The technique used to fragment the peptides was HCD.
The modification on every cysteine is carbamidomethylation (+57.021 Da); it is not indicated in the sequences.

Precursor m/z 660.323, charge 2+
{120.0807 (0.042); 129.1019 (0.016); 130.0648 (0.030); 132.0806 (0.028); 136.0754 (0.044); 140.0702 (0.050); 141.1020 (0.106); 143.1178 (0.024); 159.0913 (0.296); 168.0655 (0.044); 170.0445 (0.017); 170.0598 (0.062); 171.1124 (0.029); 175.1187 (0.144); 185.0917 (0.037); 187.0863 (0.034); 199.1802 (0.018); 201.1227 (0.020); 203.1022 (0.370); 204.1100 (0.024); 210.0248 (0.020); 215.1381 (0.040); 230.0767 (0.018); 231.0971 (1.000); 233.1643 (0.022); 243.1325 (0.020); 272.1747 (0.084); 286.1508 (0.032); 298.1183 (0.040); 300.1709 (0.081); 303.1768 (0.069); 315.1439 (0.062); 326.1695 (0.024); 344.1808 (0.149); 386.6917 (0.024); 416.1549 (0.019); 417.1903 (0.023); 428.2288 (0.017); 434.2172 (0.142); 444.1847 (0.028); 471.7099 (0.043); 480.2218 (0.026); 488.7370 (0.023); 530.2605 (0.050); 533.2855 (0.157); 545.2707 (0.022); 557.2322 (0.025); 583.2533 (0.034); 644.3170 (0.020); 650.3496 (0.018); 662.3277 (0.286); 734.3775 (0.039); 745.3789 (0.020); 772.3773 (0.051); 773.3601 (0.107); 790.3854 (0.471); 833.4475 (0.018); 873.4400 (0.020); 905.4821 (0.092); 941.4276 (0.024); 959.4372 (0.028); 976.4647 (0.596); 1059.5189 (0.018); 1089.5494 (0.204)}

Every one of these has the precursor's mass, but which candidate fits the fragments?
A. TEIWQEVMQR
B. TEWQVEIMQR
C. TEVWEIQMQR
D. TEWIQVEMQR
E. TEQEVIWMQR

Best fit: A
Matched b and y ions by option: 12 for A, 7 for B, 6 for C, 9 for D and 6 for E.

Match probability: 99%
Explained peaks:
159.0913: Imm-W
175.1187: y1
203.1022: a2
215.1381: internal EI-28
231.0971: b2
243.1325: internal EI
272.1747: internal IW-28
286.1508: y2-17
300.1709: internal IW
303.1768: y2
315.1439: internal WQ
326.1695: b3-18
344.1808: b3
386.6917: y6-18(2+)
417.1903: y3-17
428.2288: internal IWQ
434.2172: y3
444.1847: internal WQE
480.2218: y7-17(2+)
488.7370: y7(2+)
530.2605: b4
533.2855: y4
644.3170: y5-18
662.3277: y5
772.3773: y6-18
773.3601: y6-17
790.3854: y6
959.4372: y7-17
976.4647: y7
1089.5494: y8